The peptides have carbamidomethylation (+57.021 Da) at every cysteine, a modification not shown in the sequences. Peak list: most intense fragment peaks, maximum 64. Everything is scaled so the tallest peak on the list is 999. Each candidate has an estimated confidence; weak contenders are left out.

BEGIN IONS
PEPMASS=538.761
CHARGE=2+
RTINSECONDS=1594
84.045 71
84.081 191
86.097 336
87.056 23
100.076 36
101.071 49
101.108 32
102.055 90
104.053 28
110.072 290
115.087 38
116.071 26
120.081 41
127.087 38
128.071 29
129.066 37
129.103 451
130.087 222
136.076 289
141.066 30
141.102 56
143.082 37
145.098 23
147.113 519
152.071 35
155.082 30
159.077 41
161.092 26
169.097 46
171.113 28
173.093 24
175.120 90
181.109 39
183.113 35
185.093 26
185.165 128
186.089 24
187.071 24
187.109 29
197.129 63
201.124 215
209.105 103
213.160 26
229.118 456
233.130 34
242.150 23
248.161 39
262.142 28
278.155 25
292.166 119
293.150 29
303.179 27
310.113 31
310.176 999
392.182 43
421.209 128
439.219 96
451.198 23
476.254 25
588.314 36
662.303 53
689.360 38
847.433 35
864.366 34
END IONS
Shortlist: no confident match
Neutral mass: 1075.507 Da

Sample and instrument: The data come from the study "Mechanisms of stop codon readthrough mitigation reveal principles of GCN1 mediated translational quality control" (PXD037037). Organisms in this study: Caenorhabditis elegans and Homo sapiens. Digested with trypsin. The instrument in this experiment was Q Exactive HF; ions were fragmented by HCD.